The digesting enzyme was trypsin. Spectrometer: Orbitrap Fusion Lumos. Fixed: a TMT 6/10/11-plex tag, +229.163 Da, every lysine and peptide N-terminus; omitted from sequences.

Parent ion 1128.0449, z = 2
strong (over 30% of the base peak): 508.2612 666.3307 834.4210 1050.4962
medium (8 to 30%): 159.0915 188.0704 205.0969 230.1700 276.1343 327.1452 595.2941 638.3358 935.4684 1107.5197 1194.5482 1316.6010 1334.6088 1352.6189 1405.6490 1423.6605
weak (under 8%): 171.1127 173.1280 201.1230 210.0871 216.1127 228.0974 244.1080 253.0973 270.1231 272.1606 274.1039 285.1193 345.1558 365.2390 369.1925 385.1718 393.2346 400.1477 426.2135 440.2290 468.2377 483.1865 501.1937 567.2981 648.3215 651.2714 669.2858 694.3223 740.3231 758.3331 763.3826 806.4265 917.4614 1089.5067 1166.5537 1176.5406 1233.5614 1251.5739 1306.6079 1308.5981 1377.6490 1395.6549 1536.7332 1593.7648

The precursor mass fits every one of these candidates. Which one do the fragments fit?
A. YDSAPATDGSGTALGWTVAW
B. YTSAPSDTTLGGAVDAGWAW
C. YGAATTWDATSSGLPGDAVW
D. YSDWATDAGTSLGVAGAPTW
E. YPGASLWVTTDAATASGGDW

YDSAPATDGSGTALGWTVAW, choice A. The number of matched b and y ions is 17 for A, 3 for B, 4 for C, 3 for D and 2 for E.

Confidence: 0.99
Interpreted peaks: imm(W) (159.0915) | int(LG) (171.1127) | int(TV-CO) (173.1280) | int(TV) (201.1230) | y1+ (205.0969) | int(GW-CO) (216.1127) | intact tag (230.1700) | int(GW) (244.1080) | int(TVA) (272.1606) | int(DSA) (274.1039) | y2+ (276.1343) | int(GWT-H2O) (327.1452) | int(GWT) (345.1558) | a1+ (365.2390) | int(PATD) (385.1718) | b1+ (393.2346) | b2+ (508.2612) | a3+ (567.2981) | b3+ (595.2941) | a4+ (638.3358) | b4-H2O+ (648.3215) | b4+ (666.3307) | b5+ (763.3826) | a6+ (806.4265) | b6+ (834.4210) | b7-H2O+ (917.4614) | b7+ (935.4684) | b8+ (1050.4962) | b9-H2O+ (1089.5067) | b9+ (1107.5197) | a10+ (1166.5537) | b10-H2O+ (1176.5406) | b10+ (1194.5482) | b11-H2O+ (1233.5614) | b11+ (1251.5739) | b12-H2O+ (1334.6088) | b12+ (1352.6189) | a13+ (1395.6549) | b13-H2O+ (1405.6490) | b13+ (1423.6605) | b14+ (1536.7332) | b15+ (1593.7648)